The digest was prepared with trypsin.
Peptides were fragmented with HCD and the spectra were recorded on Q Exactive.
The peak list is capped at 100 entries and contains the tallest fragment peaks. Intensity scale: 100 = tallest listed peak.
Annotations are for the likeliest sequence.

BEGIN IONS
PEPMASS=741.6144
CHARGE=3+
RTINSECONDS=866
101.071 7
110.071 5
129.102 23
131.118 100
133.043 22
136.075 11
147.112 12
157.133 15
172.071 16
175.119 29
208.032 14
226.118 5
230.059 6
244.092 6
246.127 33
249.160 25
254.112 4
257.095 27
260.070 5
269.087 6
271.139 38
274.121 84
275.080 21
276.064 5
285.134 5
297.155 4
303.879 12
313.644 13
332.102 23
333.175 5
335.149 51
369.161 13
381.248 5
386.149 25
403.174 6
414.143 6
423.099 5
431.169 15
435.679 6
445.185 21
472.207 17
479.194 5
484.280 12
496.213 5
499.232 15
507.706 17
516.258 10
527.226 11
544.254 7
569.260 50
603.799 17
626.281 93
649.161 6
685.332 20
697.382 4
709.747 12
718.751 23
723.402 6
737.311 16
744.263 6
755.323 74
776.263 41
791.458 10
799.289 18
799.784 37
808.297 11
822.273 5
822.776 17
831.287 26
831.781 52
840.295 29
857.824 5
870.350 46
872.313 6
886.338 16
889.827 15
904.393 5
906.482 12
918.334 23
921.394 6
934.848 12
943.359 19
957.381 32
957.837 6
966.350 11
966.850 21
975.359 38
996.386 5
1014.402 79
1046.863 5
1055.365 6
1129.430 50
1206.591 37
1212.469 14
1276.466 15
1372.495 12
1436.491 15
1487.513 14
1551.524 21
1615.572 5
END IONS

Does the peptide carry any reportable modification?
Yes, it bears carbamidomethylation on C2, carbamidomethylation on C8, oxidation on M9 and carbamidomethylation on C18.

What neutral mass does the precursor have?
M = (m/z − 1.00728) × 3 = 2221.821 Da.

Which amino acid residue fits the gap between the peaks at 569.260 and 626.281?
It works out to 57.021, which fits glycine (G) (residue mass 57.021).

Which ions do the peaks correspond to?
y1 = 175.119, y2 = 335.149, y3 = 472.207, y4 = 569.260, y4(2+) = 285.134, y5 = 626.281, y5(2+) = 313.644, y6 = 755.323, y7 = 870.350, y7(2+) = 435.679, y8 = 957.381, y8(2+) = 479.194, y9 = 1014.402, y9(2+) = 507.706, y10 = 1129.430, y11 = 1276.466, y12 = 1436.491, y12(2+) = 718.751, y13 = 1551.524, y13(2+) = 776.263, y14(2+) = 840.295, y15(2+) = 889.827, y16(2+) = 918.334, y17(2+) = 975.359, y18(2+) = 1055.365, b2 = 274.121, b4 = 445.185, b5 = 544.254, y6-H2O = 737.311, y6-H2O(2+) = 369.161, y9-H2O = 996.386, y11-CH4SO = 1212.469, y12-CH4SO = 1372.495, y12-H2O(2+) = 709.747, y13-CH4SO = 1487.513, y13-CH4SO(2+) = 744.263, y14-CH4SO = 1615.572, y14-CH4SO(2+) = 808.297, y14-H2O(2+) = 831.287, y14-NH3(2+) = 831.781, y15-CH4SO(2+) = 857.824, y16-CH4SO(2+) = 886.338, y17-CH4SO(2+) = 943.359, y17-H2O(2+) = 966.350, y17-NH3(2+) = 966.850, y18-NH3(2+) = 1046.863, b5-NH3 = 527.226, a2 = 246.127, a5 = 516.258, NG internal = 172.071, QD internal = 244.092, NGV internal = 271.139, C(cam)N internal = 275.080, DC(cam) internal = 276.064, C(cam)NG internal = 332.102, DC(cam)M(ox) internal = 423.099, C(cam)NGV internal = 431.169, imm(Q) = 101.071, imm(H) = 110.071, imm(C(cam)) = 133.043

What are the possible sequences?
LC(cam)NGVQDC(cam)M(ox)DGSDEGPHC(cam)R
Estimated probability: 99%
Alternative assignments: nothing close